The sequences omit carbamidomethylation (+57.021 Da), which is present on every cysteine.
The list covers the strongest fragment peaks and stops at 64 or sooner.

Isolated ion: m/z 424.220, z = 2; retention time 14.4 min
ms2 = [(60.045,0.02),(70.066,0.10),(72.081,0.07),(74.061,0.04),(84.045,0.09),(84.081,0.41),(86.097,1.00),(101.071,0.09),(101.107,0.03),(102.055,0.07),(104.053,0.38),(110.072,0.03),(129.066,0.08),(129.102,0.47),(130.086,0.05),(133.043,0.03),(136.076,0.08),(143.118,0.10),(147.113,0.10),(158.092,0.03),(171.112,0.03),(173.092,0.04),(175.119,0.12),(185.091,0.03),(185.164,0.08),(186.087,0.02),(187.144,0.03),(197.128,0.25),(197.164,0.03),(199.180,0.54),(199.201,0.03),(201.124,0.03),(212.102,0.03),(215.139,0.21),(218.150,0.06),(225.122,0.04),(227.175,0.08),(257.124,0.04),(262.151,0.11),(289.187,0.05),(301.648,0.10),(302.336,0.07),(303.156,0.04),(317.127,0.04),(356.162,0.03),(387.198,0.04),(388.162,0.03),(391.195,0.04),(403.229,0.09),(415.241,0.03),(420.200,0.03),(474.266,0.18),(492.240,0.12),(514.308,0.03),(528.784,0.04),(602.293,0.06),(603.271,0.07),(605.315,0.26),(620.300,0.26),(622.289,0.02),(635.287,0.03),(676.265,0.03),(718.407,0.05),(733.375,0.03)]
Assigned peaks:
| m/z | ion |
|---|---|
| 147.113 | y1 +K |
| 218.150 | y2 +A |
| 289.187 | y3 +A |
| 403.229 | y4 +N |
| 474.266 | y5 +A |
| 605.315 | y6 +M |
| 303.156 | y6^2 |
| 129.102 | y1-H2O |
| 130.086 | y1-NH3 |
| 201.124 | y2-NH3 |
| 225.122 | b2-H2O |
| 356.162 | b3-H2O |
| 102.055 | a1 |
| 215.139 | a2 |
| 257.124 | internal ANA |
| 317.127 | internal MAN |
| 388.162 | internal MANA |
| 84.045 | E-H2O immonium |
| 84.081 | K-NH3 immonium |
| 86.097 | L/I immonium |
| 101.107 | K immonium |
| 104.053 | M immonium |
Proposed peptide: EIMANAAK
Reliability: confident, 99%
Other possibilities: n/a
PTMs: none; Chemical formula: C35H62N10O12S; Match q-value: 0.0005; Organism: Giardia duodenalis; Neutral mass: 846.425 Da

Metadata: Sample species: Giardia duodenalis assemblage B. Recorded for this sample: strain: WBC6; material: trophozoites; genotype: wild type (untransfected); medium: modified TYI-S-33. Protein cleavage by trypsin. Acquired on Q Exactive HF with HCD.